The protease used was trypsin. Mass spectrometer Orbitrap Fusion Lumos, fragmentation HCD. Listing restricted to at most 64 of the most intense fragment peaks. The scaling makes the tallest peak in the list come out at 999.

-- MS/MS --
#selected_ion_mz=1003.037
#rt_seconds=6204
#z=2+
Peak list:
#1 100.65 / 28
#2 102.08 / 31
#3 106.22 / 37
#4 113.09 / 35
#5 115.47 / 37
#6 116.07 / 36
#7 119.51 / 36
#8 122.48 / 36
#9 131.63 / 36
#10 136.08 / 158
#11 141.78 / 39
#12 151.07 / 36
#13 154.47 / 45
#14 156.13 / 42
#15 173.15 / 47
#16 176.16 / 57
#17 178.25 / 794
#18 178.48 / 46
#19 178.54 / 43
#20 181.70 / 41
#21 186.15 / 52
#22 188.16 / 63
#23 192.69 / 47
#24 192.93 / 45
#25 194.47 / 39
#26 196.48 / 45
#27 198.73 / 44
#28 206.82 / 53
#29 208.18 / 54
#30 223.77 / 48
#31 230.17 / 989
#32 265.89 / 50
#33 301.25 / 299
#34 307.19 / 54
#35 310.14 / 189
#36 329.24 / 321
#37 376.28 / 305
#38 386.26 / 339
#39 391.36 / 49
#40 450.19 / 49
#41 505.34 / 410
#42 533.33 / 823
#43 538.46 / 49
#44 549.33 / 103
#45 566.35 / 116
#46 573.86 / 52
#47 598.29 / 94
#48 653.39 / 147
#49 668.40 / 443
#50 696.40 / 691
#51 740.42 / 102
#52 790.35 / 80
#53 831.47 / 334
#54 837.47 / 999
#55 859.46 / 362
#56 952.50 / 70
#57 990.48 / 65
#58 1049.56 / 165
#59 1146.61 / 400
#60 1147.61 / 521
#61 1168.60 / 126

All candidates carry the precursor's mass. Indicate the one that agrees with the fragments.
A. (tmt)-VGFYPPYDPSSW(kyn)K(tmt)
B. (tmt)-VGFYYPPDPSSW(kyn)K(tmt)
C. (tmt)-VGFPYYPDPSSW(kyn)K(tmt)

Answer: B

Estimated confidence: good, 90%
Ions assigned:
376.28: y1
566.35: y2
653.39: y3
740.42: y4
837.47: y5
952.50: y6
1049.56: y7
1146.61: y8
329.24: b1
386.26: b2
533.33: b3
696.40: b4
859.46: b5
1168.60: b8
549.33: y2-17
301.25: a1
505.34: a3
668.40: a4
831.47: a5
310.14: int PPD
136.08: Imm-Y
230.17: whole tag
1147.61: y8+i